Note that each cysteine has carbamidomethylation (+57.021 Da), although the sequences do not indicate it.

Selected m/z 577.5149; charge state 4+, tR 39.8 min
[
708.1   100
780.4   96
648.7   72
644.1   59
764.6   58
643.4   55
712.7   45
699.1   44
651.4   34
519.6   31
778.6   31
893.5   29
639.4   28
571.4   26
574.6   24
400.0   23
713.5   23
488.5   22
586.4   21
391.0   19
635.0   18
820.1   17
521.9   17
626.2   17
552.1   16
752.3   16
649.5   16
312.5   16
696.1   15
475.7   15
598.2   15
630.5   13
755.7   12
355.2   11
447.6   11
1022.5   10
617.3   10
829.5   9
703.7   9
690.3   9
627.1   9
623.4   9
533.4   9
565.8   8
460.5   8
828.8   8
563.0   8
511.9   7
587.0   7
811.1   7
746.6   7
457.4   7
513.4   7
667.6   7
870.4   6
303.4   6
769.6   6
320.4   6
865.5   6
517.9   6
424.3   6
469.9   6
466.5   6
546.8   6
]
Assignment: YRPAYELENEEDERNSRH, probability 0.99
Molecular formula: C96H143N31O36
Precursor mass error: -0.3 ppm
Bond coverage: 11 of 17
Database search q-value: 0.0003
Source protein: FAD synthase (FLAD1, A0A6J0U4C3)
Residues: 509-526
Interpreted peaks: [(513.4, "y4"), (400.0, "y6(2+)"), (457.4, "y7(2+)"), (521.9, "y8(2+)"), (586.4, "y9(2+)"), (643.4, "y10(2+)"), (708.1, "y11(2+)"), (764.6, "y12(2+)"), (828.8, "y13(2+)"), (320.4, "b2"), (488.5, "b4"), (651.4, "b5"), (780.4, "b6"), (391.0, "b6(2+)"), (893.5, "b7"), (447.6, "b7(2+)"), (1022.5, "b8"), (511.9, "b8(2+)"), (865.5, "a7"), (755.7, "b12(2+) or y12-H2O(2+)"), (820.1, "b13(2+) or y13-H2O(2+)")]

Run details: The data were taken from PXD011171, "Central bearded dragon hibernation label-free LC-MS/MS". The analysed material came from Pogona vitticeps. Cleaved with trypsin. Spectrometer: Orbitrap Fusion Lumos. Fragments were measured at unit resolution, so match them within 0.5 m/z.